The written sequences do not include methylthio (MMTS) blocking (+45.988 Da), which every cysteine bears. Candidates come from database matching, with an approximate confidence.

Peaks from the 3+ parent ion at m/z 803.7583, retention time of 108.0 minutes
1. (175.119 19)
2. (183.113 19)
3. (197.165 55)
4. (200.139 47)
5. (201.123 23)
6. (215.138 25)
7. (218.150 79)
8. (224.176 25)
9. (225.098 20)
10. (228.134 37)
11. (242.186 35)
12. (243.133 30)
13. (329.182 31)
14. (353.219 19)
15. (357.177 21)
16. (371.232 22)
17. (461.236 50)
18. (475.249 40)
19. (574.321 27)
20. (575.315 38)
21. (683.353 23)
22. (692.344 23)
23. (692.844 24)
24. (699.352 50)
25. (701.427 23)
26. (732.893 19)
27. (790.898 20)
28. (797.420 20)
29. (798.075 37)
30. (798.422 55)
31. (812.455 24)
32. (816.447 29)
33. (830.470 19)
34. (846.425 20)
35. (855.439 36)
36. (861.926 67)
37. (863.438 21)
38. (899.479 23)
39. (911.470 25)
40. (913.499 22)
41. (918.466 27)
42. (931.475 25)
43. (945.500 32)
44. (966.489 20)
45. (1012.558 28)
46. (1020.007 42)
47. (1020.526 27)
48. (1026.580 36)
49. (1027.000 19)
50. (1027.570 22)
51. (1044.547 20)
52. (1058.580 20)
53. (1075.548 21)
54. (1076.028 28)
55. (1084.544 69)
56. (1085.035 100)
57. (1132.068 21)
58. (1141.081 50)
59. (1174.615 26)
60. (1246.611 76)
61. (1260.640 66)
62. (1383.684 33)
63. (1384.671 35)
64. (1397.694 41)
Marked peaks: 200.139 y2-H2O; 201.123 y2-NH3; 215.138 internal-TL; 218.150 y2; 224.176 b2-H2O; 225.098 internal-HS; 228.134 internal-LN; 242.186 b2; 243.133 internal-LE; 329.182 y3-H2O; 353.219 b3-H2O; 357.177 internal-LNE; 371.232 b3; 461.236 y4; 574.321 y5; 683.353 b12(2+); 692.344 y12(2+); 692.844 y12(2+) isotope; 790.898 y14-NH3(2+); 797.420 b14(2+); 798.075 precursor-NH3(3+); 798.422 y7-H2O; 812.455 b7; 816.447 y7; 861.926 b15(2+); 863.438 y15(2+); 911.470 y16-NH3(2+); 913.499 b8; 918.466 b16(2+); 931.475 y8; 966.489 b17-NH3(2+); 1020.007 y18(2+); 1026.580 b9; 1044.547 y9; 1075.548 y19-H2O(2+); 1076.028 y19-NH3(2+); 1084.544 y19(2+); 1132.068 b20(2+); 1141.081 y20(2+); 1246.611 y11; 1383.684 y12
Matches:
  KLEGE(me)LQTLHSDLDELLNEAK 0.75
  KLEGELQTLHSD(me)LDELLNEAK 0.05
  none of these 0.20
Observed mass: 2408.253 Da

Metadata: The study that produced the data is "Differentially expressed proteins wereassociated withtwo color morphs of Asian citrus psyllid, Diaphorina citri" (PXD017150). Material from Diaphorina citri was analysed. Digestion enzyme: trypsin. Data were collected on Q Exactive.